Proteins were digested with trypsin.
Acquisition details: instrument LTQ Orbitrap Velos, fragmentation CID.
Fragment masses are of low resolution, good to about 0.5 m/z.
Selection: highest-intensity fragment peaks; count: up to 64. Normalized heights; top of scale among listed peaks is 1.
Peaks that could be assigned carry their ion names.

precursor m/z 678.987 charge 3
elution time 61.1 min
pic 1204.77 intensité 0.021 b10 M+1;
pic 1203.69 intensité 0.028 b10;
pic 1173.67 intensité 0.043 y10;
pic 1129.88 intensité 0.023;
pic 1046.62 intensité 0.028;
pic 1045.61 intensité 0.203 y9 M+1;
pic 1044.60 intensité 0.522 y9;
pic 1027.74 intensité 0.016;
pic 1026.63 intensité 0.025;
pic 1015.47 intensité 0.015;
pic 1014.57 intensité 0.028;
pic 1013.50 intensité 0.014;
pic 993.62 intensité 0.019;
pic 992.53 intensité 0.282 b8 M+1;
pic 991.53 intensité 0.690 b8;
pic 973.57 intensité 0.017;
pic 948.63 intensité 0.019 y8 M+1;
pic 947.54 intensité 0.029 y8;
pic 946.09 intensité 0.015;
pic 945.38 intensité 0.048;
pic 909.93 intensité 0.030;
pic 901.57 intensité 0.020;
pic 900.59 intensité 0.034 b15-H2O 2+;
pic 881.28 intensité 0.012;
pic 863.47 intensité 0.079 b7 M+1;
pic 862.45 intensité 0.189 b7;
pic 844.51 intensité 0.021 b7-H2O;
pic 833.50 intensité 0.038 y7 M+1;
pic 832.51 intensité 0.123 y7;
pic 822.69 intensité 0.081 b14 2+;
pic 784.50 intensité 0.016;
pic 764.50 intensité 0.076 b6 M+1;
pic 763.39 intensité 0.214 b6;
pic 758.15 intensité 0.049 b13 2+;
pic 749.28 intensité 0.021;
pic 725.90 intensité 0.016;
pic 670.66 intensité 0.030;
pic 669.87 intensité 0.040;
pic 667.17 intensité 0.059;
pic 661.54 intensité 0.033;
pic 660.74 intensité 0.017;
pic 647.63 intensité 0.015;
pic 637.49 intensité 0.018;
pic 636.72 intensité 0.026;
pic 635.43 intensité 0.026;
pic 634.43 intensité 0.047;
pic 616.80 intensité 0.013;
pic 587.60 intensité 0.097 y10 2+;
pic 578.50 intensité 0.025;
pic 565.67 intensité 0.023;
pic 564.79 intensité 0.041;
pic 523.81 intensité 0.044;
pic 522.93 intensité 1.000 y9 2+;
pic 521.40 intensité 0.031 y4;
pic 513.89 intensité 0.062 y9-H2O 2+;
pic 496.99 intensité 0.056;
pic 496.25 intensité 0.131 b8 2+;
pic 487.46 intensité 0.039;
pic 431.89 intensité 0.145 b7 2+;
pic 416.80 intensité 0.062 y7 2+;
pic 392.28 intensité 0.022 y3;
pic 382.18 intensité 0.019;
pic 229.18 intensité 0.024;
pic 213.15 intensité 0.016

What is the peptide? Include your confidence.
HTTFFEVEPDPTLEC[Propionamide]AK
Probability correct: 99%

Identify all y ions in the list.
y3, y4, y7, y8, y9 and y10.

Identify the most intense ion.
Identity of m/z 522.93: y9 2+ - the last 9 residues (PDPTLECAK), charge 2+.